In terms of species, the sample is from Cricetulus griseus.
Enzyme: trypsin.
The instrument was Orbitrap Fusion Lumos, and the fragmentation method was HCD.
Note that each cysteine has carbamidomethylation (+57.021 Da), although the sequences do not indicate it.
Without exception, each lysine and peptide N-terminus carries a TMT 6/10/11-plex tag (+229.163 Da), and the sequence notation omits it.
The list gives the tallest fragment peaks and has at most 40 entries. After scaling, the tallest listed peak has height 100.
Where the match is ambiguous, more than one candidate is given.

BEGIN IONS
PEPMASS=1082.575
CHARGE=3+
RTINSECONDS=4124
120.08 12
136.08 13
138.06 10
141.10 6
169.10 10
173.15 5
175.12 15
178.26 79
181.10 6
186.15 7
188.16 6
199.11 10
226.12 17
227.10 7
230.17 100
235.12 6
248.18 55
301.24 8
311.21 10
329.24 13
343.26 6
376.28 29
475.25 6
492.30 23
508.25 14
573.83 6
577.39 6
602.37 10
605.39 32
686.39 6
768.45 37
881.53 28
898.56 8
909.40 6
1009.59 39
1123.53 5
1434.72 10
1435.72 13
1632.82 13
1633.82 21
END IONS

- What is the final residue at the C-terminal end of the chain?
  Arginine, i.e. R.

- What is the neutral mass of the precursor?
  3244.703 Da, where the mass equals 3 times (m/z − 1.00728).

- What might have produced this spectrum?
  #1 VYIYLQHPAGIEPTPTLTLTGQDEFGR, confident

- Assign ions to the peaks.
  imm F: 120.08
imm Y: 136.08
int(PA-CO): 141.10
int(PA): 169.10
y1: 175.12
int(PT-H2O): 181.10
int(PT): 199.11
int(PAG): 226.12
int(EP): 227.10
whole tag: 230.17
int(HP): 235.12
a1: 301.24
b1: 329.24
b2: 492.30
y4: 508.25
b7²⁺: 573.83
a3: 577.39
b3: 605.39
b10²⁺: 686.39
b4: 768.45
b5: 881.53
y8: 909.40
b6: 1009.59
y10: 1123.53
y13: 1434.72
y13 isotope: 1435.72
y15: 1632.82
y15 isotope: 1633.82

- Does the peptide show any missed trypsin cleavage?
  No missed cleavages.

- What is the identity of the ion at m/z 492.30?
  The peak at m/z 492.30 belongs to b2, i.e. the first 2 residues (VY), charge 1+.

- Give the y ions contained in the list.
  y1, y4, y8, y10, y13 and y15.

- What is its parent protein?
  Integrin alpha-5 (Itga5, A0A061IJ01), residues 368 to 394; it is shared, with other genes numbering 2.